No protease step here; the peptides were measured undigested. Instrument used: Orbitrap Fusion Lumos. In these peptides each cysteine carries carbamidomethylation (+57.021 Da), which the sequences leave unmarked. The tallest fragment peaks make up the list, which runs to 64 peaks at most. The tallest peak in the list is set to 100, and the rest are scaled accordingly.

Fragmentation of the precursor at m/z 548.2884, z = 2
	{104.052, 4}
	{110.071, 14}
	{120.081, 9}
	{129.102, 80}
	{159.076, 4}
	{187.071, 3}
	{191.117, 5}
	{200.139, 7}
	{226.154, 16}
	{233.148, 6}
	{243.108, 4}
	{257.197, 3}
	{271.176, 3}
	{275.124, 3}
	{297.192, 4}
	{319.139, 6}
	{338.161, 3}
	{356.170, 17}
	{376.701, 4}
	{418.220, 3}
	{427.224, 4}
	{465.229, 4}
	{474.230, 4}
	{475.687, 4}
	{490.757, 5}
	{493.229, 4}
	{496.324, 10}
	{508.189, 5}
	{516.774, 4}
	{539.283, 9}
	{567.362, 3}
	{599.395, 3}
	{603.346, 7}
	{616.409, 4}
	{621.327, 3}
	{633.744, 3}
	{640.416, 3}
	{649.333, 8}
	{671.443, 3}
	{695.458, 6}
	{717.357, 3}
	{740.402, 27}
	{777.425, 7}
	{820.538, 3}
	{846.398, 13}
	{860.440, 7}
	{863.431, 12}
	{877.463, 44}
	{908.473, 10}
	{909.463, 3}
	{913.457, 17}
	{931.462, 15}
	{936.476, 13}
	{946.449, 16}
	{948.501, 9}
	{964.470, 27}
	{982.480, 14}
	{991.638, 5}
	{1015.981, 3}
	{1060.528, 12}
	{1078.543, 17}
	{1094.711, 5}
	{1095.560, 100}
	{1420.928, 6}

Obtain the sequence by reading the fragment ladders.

The precursor m/z of 548.2884 at charge 2+ translates to a neutral mass of 1094.562 Da.

y ions: C-terminus first, starting mass water plus a proton (19.018):
y2 233.148: +214.130 = a gap, perhaps L/I + T
y(n) 603.346: +370.198 = a gap (residues unknown)
y(n) 740.402: +137.056 = H
y(n) 877.463: +137.061 = H
y(n) 948.501: +71.038 = A
Step from the final y ion to the whole peptide (MH+): 147.07 = F

b series (read from the N-terminus; start 1.007, a proton):
b(n) 356.170: +355.163 = a gap (residues unknown)
b(n) 493.229: +137.059 = H
b(n) 621.327: +128.098 = K
b(n) 863.431: +242.104 = a gap, perhaps N + Q
b(n) 964.470: +101.039 = T
The last b ion falls 113.09 short of MH+ minus water, which corresponds to L/I

The steps fix FAHHK<gap 242.104>TL, where a mass stands for residues that they leave open. L stands for leucine or isoleucine, which have the same mass.

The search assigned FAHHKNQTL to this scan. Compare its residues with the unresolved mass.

242.104: NQ, 242.102 by calculation
Peptide mass: 1094.562 Da (calculated).

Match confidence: 99%
Annotated peaks:
imm H	110.071
imm F	120.081
a2	191.117
y2	233.148
b3-H2O	338.161
b3	356.170
b8-NH3^2+	474.230
b4	493.229
prec-H2O^2+	539.283
y5	603.346
b5	621.327
b6-H2O	717.357
y6	740.402
b7-NH3	846.398
y7-NH3	860.440
b7	863.431
y7	877.463
y8-NH3	931.462
a8	936.476
b8-H2O	946.449
y8	948.501
b8	964.470
prec	1095.560